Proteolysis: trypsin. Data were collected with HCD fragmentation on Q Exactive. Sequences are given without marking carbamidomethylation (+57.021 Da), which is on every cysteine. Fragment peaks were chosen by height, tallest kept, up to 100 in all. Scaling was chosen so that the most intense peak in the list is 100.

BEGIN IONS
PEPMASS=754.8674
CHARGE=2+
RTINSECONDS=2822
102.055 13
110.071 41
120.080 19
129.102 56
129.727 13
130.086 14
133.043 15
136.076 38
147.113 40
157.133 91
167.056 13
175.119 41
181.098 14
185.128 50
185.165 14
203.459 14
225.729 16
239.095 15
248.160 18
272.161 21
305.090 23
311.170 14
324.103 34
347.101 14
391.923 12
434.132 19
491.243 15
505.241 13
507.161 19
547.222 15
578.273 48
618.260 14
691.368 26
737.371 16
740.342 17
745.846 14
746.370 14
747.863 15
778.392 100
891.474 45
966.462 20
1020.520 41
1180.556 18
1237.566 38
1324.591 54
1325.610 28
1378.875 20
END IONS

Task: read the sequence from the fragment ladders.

Precursor neutral mass is 1507.720 Da (m/z 754.8674, charge state 2+).

y ions read from the C-terminal end; the starting point is water plus a proton (19.018):
y1 147.113: +128.095 = K
y2 248.160: +101.047 = T
y4 491.243: +243.083 = a gap that fits D + Q, or E + N, or G + W (order open)
y5 578.273: +87.030 = S
y6 691.368: +113.095 = L/I
y7 778.392: +87.024 = S
y8 891.474: +113.082 = L/I
y9 1020.520: +129.046 = E
y10 1180.556: +160.036 = C(+57.02)
y11 1237.566: +57.010 = G
y12 1324.591: +87.025 = S
Spacing between the final y ion and MH+: 184.14 = a gap that fits A + L/I (order open)

b series, N-terminal residue first, counted from a proton (1.007):
b2 185.128: +184.121 = a gap that fits A + L/I (order open)
b3 272.161: +87.033 = S
b(n) 618.260: +346.099 = a gap that fits C(+57.02) + W (order open)

Result: <184.121>SGCELSLS<243.083>TK, incomplete where a mass is shown. Each L may be isoleucine.

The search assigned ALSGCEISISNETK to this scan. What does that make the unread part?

184.121 = AL (calculated 184.121)
243.083 = NE (calculated 243.086)
Peptide mass: 1507.719 Da (calculated).

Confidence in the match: very high, 99%
Peak identities: {"147.113": "y1 +K", "248.160": "y2 +T", "491.243": "y4 +NE", "578.273": "y5 +S", "691.368": "y6 +I", "778.392": "y7 +S", "891.474": "y8 +I", "1020.520": "y9 +E", "1180.556": "y10 +C", "1237.566": "y11 +G", "1324.591": "y12 +S", "185.128": "b2 +AL", "272.161": "b3 +S", "618.260": "b6 +GCE", "129.102": "y1-H2O", "130.086": "y1-NH3", "311.170": "b4-H2O", "157.133": "a2", "305.090": "int(SGC)", "347.101": "int(GCE)", "434.132": "int(SGCE)", "102.055": "E immonium", "133.043": "C(cam) immonium"}